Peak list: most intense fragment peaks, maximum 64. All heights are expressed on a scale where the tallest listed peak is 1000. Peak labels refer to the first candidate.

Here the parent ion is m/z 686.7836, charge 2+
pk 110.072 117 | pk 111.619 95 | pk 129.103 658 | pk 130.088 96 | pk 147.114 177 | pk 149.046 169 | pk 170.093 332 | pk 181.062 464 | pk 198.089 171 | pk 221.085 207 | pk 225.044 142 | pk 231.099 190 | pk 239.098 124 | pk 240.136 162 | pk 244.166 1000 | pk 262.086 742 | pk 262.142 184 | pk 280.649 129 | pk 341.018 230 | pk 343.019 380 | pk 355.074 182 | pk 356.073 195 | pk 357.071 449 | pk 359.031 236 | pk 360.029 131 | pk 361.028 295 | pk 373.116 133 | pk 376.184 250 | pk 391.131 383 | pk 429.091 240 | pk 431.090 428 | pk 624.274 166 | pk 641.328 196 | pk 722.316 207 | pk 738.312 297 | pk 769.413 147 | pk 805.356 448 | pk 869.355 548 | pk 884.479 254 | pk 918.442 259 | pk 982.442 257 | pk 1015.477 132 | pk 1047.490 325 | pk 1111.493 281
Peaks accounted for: 147.114: y1 | 262.142: y2 | 376.184: y3 | 624.274: y5 | 738.312: y6 | 869.355: y7 | 982.442: y8 | 1111.493: y9 | 262.086: b2 | 391.131: b3 | 129.103: y1-H2O | 130.088: y1-NH3 | 805.356: y7-CH4SO | 918.442: y8-CH4SO | 1047.490: y9-CH4SO | 198.089: b2-CH4SO | 373.116: b3-H2O
Proposed peptide: NM[Oxidation]EIMNTM[Oxidation]NDK
P(correct): 0.90
Competing matches: NM[Oxidation]EIM[Oxidation]NTMNDK (confidence 0.10)
Calculated monoisotopic mass: 1371.5469 Da
Error: +4.2 ppm
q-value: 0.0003
Stretches of unproven order: N1-M2, T7-M8

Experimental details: The sample is from Saccharomyces cerevisiae. Conditions of this sample: material: mitochondria; genotype: wild type; method: Orbitrap Exploris 480, DDA positive mode. Digestion: trypsin. Fragmentation = HCD.